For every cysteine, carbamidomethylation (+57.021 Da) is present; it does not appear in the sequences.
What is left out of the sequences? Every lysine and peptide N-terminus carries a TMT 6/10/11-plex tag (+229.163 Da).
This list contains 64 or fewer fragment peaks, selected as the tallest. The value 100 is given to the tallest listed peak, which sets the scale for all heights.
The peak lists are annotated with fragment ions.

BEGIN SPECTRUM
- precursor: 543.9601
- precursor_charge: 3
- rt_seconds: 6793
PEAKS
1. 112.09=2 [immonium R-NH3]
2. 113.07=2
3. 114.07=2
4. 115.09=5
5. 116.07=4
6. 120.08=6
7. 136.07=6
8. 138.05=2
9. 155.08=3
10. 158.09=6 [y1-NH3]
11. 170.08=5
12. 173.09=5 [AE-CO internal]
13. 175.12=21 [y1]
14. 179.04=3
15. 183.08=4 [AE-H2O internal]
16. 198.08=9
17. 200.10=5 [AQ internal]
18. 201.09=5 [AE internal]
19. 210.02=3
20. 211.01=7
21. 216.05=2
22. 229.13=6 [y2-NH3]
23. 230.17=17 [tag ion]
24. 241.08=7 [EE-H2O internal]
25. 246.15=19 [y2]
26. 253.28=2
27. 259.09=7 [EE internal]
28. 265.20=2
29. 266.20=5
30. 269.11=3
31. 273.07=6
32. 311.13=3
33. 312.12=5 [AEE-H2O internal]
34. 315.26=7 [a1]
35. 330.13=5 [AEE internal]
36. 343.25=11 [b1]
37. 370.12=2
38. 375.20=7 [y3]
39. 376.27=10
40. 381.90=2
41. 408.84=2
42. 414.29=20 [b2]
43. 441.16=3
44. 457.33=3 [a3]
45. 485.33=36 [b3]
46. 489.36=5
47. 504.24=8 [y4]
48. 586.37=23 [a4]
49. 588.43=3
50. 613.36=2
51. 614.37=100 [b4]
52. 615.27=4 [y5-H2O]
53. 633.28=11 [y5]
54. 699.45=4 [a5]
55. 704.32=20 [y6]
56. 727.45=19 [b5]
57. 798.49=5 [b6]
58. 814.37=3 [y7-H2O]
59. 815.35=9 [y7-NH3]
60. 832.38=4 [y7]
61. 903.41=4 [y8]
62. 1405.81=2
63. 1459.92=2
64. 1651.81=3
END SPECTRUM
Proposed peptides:
1. IAAEIAQAEEQ[Deamidated]AR	99%
Modifications: deamidation on Q11
Elemental formula: C66[13C]4H117N18[15N]O25
Calculated mass: 1628.8573 Da
Precursor error: +0.7 ppm
Matched intensity: 78%
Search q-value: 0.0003
Source protein: SWI/SNF-related matrix-associated actin-dependent regulator of chromatin subfamily E member 1 (SMARCE1, Q969G3)
Precursor neutral mass: 1628.858 Da

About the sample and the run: Sample: Homo sapiens. Conditions of this sample: strain: HuCCT1; material: biliary tract cancer cells; extract: whole proteome. Peptides were produced with trypsin as the protease. The spectra were recorded on Q Exactive.